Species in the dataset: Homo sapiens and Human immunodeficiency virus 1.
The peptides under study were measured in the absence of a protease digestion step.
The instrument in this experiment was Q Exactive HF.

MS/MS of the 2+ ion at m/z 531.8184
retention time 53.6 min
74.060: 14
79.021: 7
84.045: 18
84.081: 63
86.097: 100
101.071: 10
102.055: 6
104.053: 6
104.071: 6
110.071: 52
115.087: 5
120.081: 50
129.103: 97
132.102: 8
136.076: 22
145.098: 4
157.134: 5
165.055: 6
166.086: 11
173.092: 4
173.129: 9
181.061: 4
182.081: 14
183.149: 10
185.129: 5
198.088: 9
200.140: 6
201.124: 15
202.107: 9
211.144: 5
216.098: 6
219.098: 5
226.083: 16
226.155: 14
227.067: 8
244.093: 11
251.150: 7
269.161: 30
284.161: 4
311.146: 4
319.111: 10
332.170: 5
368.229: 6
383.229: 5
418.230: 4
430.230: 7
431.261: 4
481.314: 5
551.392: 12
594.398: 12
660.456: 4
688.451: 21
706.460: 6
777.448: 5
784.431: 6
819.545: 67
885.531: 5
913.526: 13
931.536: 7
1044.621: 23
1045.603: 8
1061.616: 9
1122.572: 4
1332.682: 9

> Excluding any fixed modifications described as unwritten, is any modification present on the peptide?
No modification to report.

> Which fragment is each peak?
y1 (132.102) | y2 (269.161) | y3 (368.229) | y4 (481.314) | y5 (594.398) | y7 (819.545) | b2 (244.093) | b8 (931.536) | y2-H2O (251.150) | b2-H2O (226.083) | b2-NH3 (227.067) | b7-NH3 (777.448) | b8-H2O (913.526) | a1 (101.071) | a2 (216.098) | internal-PKLLV (551.392) | internal-PKLLVH (688.451) | Q-NH3 immonium (84.045) | K-NH3 immonium (84.081) | L/I immonium (86.097) | H immonium (110.071)

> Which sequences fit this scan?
{"QDPKLLVHL": "99%"}

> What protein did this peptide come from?
Splicing factor 3B subunit 2 (SF3B2, Q13435, Homo sapiens), residues 483 to 491.

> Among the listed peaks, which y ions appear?
y1, y2, y3, y4, y5 and y7.

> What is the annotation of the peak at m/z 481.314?
m/z 481.314 corresponds to y4, i.e. the last 4 residues (LVHL), charge 1+.

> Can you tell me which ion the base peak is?
m/z 86.097 = L/I immonium; the immonium ion of leucine or isoleucine.